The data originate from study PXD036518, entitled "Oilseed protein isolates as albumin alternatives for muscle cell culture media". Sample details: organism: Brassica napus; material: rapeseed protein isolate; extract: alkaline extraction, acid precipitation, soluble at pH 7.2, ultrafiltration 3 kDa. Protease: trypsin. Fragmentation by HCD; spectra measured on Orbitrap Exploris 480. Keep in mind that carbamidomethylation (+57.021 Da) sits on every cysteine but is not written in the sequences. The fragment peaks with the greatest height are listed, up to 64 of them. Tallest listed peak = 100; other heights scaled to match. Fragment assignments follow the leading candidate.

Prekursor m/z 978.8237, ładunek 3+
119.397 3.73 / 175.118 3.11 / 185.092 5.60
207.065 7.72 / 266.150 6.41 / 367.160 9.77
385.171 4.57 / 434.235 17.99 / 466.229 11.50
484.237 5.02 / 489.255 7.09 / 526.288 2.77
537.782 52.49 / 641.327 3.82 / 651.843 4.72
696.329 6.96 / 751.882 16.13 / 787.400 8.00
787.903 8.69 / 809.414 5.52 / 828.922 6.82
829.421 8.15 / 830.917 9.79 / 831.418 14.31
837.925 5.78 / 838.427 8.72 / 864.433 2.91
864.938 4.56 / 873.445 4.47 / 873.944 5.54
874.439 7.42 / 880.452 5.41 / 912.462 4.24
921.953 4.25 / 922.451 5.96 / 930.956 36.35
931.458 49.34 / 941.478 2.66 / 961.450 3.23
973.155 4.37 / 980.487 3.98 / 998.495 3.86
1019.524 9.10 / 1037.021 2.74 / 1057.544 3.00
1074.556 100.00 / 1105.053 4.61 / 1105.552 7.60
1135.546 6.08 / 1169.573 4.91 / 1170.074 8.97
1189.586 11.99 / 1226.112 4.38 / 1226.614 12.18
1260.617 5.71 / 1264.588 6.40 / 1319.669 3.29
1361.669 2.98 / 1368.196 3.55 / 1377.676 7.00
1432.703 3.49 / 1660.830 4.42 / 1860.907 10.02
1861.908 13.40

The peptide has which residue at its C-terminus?
R, that is, arginine.

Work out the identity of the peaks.
1074.556 is y10; 537.782 is y10²⁺; 931.458 is b18²⁺ iso1; 930.956 is b18²⁺; 434.235 is y4; 751.882 is b14²⁺; 831.418 is y16²⁺ iso1; 1861.908 is b18 iso1; 1226.614 is y23²⁺ iso1; 1189.586 is y11; 466.229 is b5-H2O; 1860.907 is b18; 830.917 is y16²⁺; 367.160 is b4-H2O; 1019.524 is b9; 1170.074 is y22²⁺ iso1; 838.427 is b16²⁺ iso1; 787.903 is b15²⁺ iso1; 829.421 is b16-H2O²⁺ iso1; 787.400 is b15²⁺; 1105.552 is y21²⁺ iso1; 874.439 is b17²⁺ iso2; 489.255 is y9²⁺; 696.329 is y6; 828.922 is b16-H2O²⁺; 266.150 is PPA internal; 922.451 is b18-NH3²⁺; 837.925 is b16²⁺; 1260.617 is y12; 185.092 is SP internal; 873.944 is b17²⁺ iso1; 809.414 is y7; 880.452 is y8; 484.237 is b5; 1169.573 is y22²⁺; 1105.053 is y21²⁺; 385.171 is b4; 864.938 is b17-NH3²⁺; 873.445 is b17²⁺; 1226.112 is y23²⁺; 973.155 is parent-NH3³⁺; 921.953 is b18-H2O²⁺; 641.327 is PPALFD internal; 1432.703 is y14; 175.118 is y1; 1361.669 is y13; 864.433 is b17-H2O²⁺; 526.288 is PSVLE internal

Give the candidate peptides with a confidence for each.
(+42.01)-ASPSVLEHRPASLDATADPPALFDGTTR (confidence 0.99)

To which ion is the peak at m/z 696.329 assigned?
The peak at m/z 696.329 comes from y6, that is, the last 6 residues (FDGTTR), charge 1+.